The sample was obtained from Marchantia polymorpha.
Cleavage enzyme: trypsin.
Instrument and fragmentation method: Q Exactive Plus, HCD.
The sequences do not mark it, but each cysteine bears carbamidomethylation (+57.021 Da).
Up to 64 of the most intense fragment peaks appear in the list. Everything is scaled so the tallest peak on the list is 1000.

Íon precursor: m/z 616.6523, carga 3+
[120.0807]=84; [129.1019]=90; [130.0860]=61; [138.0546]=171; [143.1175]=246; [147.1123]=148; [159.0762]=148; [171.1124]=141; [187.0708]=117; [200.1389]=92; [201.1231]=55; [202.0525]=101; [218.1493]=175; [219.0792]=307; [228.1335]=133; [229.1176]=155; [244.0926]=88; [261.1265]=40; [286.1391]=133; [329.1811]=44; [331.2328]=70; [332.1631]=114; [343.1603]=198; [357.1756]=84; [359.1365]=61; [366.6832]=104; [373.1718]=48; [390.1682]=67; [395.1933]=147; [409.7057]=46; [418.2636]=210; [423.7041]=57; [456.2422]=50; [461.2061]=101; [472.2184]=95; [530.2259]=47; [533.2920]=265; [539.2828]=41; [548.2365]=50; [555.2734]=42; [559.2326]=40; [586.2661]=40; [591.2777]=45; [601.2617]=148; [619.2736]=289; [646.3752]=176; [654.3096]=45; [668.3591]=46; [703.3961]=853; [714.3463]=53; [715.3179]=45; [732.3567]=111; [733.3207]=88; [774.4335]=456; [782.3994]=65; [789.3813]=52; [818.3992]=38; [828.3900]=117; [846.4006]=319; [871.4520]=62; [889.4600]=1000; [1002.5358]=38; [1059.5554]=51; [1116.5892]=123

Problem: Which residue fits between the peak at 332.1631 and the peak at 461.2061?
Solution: Peak-to-peak difference 129.0430; matches glutamate (E), residue mass 129.0426.

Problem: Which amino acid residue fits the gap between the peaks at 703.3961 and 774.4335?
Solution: With a residue mass of 71.0371, alanine (A) matches the gap of 71.0374.

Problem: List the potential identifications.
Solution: AM(+15.99)IESALGGIDAGLDSLAK, secure

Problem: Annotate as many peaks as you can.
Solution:
y(1) 147.11
y(2) 218.15
y(3) 331.23
y(4) 418.26
y(5) 533.29
y(6) 646.38
y(7) 703.40
y(8) 774.43
y(9) 889.46
y(10) 1002.54
y(11) 1059.56
y(12) 1116.59
b(2) 219.08
b(3) 332.16
b(4) 461.21
b(5) 548.24
b(6) 619.27
b(7) 732.36
b(8) 789.38
b(9) 846.40
y(1)-H2O 129.10
y(1)-NH3 130.09
y(2)-H2O 200.14
y(2)-NH3 201.12
y(9)-H2O 871.45
b(5)-H2O 530.23
b(6)-CH4SO 555.27
b(6)-H2O 601.26
b(7)-CH4SO 668.36
b(7)-H2O 714.35
b(9)-CH4SO 782.40
b(9)-H2O 828.39
a(6) 591.28
internal-LG-CO 143.12
internal-SA 159.08
internal-LG 171.11
internal-DA 187.07
internal-LGG 228.13
internal-ID 229.12
internal-DAG 244.09
internal-M(+15.99)I 261.13
internal-GID 286.14
internal-SALG 329.18
internal-GGID 343.16
internal-GIDA 357.18
internal-GLDS 373.17
internal-M(+15.99)IE 390.17

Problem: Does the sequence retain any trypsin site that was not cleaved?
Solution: Missed cleavages: none.

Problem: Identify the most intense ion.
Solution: Peak m/z 889.4600 -> y(9): the last 9 residues (DAGLDSLAK), charge 1+.

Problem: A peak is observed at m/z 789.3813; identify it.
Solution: Identity of m/z 789.3813: b(8) - the first 8 residues (AMIESALG), charge 1+.

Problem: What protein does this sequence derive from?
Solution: Uncharacterized protein (AXG93_3037s1000, A0A176WL31), residues 167 to 185; it is shared, with other genes numbering 1.